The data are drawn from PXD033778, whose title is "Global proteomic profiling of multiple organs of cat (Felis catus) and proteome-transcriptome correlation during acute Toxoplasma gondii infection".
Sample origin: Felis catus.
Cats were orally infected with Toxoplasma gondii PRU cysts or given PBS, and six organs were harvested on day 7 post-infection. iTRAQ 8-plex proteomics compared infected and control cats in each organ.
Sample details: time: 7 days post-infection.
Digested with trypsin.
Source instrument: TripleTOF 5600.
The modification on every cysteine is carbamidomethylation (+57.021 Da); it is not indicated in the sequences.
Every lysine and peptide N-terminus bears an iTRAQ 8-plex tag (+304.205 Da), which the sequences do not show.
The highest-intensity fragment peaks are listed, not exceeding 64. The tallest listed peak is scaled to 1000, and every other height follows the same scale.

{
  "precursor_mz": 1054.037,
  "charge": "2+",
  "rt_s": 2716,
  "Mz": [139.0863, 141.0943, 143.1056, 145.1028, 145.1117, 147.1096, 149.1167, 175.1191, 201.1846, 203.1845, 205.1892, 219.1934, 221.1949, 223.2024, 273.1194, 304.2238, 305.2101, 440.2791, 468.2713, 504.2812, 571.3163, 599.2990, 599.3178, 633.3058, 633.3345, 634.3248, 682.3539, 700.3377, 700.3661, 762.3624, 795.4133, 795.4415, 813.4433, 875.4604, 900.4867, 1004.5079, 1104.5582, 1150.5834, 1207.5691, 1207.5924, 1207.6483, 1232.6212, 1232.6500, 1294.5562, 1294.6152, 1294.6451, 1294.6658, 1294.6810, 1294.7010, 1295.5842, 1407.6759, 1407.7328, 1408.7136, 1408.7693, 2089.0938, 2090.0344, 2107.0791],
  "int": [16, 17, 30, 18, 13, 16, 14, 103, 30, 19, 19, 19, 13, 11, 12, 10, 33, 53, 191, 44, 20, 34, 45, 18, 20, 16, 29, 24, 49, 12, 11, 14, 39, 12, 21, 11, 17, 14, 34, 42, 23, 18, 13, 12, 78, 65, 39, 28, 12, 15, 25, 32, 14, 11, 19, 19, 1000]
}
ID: YMTISGFQIEETIDR - 99%
Mods: only the fixed ones
Formula: C86[13C]7H147N22[15N]O30S
Monoisotopic mass: 2106.0610 Da
Matched intensity: 73%
Bond coverage: 11 of 14
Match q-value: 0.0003
Protein: Annexin (ANXA5, A0ABI7XV86)
Peak assignments: 175.12 (y(1)+); 504.28 (y(4)+); 762.36 (y(6)+); 875.46 (y(7)+); 1150.58 (y(9)+); 1207.59 (y(10)+); 1294.62 (y(11)+); 1407.73 (y(12)+); 468.27 (b(1)+); 599.32 (b(2)+); 700.37 (b(3)+); 813.44 (b(4)+); 900.49 (b(5)+); 1104.56 (b(7)+); 1232.62 (b(8)+); 273.12 (y(2)-NH3+); 682.35 (b(3)-H2O+); 795.44 (b(4)-H2O+); 440.28 (a(1)+); 571.32 (a(2)+); 2107.08 (p+); 305.21 (intact tag)